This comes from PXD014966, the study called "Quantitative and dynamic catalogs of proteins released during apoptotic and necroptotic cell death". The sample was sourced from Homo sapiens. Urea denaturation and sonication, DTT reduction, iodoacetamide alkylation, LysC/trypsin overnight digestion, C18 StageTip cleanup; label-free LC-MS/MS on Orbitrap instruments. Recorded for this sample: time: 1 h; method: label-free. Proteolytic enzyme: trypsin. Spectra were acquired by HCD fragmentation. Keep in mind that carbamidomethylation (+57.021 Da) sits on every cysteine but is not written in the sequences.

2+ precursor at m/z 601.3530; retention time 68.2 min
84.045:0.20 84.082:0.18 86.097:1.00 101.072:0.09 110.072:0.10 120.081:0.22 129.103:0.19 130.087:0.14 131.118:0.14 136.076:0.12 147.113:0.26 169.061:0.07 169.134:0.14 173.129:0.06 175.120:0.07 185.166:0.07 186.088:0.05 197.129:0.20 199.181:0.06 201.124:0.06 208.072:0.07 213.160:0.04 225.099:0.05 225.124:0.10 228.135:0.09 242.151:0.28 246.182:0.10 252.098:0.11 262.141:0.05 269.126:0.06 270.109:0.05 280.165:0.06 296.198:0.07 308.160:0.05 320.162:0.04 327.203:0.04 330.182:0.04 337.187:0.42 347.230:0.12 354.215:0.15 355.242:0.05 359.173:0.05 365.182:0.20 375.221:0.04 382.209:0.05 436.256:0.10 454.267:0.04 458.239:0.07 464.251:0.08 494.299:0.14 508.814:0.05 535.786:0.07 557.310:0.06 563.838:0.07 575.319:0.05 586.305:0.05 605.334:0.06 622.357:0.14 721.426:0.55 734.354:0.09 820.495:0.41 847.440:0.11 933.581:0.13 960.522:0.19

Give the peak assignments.
147.113,y1
246.182,y2
347.230,y3
494.299,y4
622.357,y5
721.426,y6
820.495,y7
933.581,y8
508.814,y9++
186.088,b2
269.126,b3
382.209,b4
129.103,y1-H2O
130.087,y1-NH3
605.334,y5-NH3
563.838,y10-H2O++
169.061,b2-NH3
252.098,b3-NH3
365.182,b4-NH3
464.251,b5-NH3
354.215,a4
169.134,T(-18.01)L-CO internal
173.129,TV-CO internal
185.166,LV-CO internal
197.129,T(-18.01)L internal
201.124,TV internal
213.160,LV internal
228.135,VQ internal
296.198,T(-18.01)LV internal
327.203,VVQ internal
84.045,imm(Q-NH3)
84.082,imm(K-NH3)
86.097,imm(L/I)
101.072,imm(Q)
120.081,imm(F)

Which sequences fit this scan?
{"GQT(-18.01)LVVQFTVK": "highly likely, 90%"}

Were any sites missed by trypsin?
None.

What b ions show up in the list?
b2, b3 and b4.

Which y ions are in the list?
y1, y2, y3, y4, y5, y6, y7, y8 and y9.

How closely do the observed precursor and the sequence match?
The calculated m/z is 601.3506, so the error is +4.0 ppm.